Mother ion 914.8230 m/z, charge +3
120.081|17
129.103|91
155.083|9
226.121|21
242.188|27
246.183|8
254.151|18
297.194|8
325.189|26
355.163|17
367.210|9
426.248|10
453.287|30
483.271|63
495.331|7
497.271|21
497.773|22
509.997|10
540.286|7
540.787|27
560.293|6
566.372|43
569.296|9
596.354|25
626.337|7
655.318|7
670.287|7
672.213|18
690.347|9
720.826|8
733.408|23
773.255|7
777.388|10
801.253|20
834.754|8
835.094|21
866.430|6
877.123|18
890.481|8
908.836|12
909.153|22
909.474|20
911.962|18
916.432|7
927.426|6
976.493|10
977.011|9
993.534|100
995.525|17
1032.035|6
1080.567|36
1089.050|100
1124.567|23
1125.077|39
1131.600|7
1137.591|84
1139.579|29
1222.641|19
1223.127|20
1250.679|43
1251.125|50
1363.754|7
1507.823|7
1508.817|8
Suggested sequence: LKGPVAPQEWQ(+0.98)GSLLGSPYHLGPGPR
Posterior probability: 95%
Calculated mass: 2741.4289 Da | Protein: Transferrin receptor protein 2 (TFR2, Q9UP52) | Protein's organism: Homo sapiens | Neutral mass: 2741.447 Da | Residues the ladder does not order: P4-V5, P7-Q8, W10-Q11, G12-S13, P18-Y19, P23-R26
Fragment matches:
155.083 → int(GP)
226.121 → int(PQ)
242.188 → b_2+
254.151 → int(GPV)
325.189 → int(GPVA)
355.163 → int(PQE)
367.210 → y_7++
426.248 → y_4+
483.271 → y_5+
495.331 → b_5+
497.271 → y_9++
497.773 → y_9++ isotope
540.787 → y_10++
560.293 → y_11-H2O++
566.372 → b_6+
569.296 → y_11++
596.354 → y_6+
670.287 → int(PQEWQ(+0.98))
690.347 → b_13++
733.408 → y_7+
877.123 → y_25+++
909.153 → precursor-NH3+++
911.962 → y_17++
976.493 → y_18++
993.534 → y_9+
1080.567 → y_10+
1089.050 → y_20++
1124.567 → y_21++
1125.077 → y_21++ isotope
1137.591 → y_11+
1222.641 → y_23++
1250.679 → y_12+
1251.125 → y_24++
1363.754 → y_13+
1507.823 → y_15+
1508.817 → y_15+ isotope

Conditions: Taxonomy: Homo sapiens. The protease here was trypsin. MS/MS fragmentation: HCD.